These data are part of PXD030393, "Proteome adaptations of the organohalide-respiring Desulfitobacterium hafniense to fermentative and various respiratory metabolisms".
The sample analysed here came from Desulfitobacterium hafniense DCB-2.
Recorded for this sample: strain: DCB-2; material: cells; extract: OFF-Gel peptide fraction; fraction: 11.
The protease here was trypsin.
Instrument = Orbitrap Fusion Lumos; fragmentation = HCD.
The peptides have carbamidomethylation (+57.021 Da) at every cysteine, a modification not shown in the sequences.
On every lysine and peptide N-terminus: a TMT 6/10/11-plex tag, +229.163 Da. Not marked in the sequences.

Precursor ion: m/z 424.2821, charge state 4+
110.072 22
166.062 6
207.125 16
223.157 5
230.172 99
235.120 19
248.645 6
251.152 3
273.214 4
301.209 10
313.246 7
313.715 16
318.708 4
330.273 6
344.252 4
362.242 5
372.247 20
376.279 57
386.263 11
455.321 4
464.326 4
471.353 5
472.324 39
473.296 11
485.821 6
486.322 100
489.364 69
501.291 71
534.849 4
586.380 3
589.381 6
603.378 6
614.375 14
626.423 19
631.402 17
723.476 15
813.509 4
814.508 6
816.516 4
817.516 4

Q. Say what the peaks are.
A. 376.279 y1; 489.364 y2; 626.423 y3; 313.715 y3++; 723.476 y4; 362.242 y4++; 301.209 b1; 372.247 b2; 501.291 b3; 614.375 b4; 486.322 b5++; 534.849 b6++; 603.378 b7++; 471.353 y2-H2O; 273.214 a1; 344.252 a2; 473.296 a3; 586.380 a4; 207.125 int. PH-CO; 223.157 int. HL-CO; 235.120 int. PH; 251.152 int. HL; 455.321 int. KP; 110.072 imm(H); 230.172 tag ion

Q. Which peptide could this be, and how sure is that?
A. AAELKPHLK (confidence 99%)

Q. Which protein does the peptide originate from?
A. Uncharacterized protein (Dhaf_4438, B8FVP1), residues 136 to 144.

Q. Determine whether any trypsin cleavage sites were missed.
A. No missed sites.

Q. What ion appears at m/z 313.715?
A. For m/z 313.715, the assignment is y3++: the last 3 residues (HLK), charge 2+.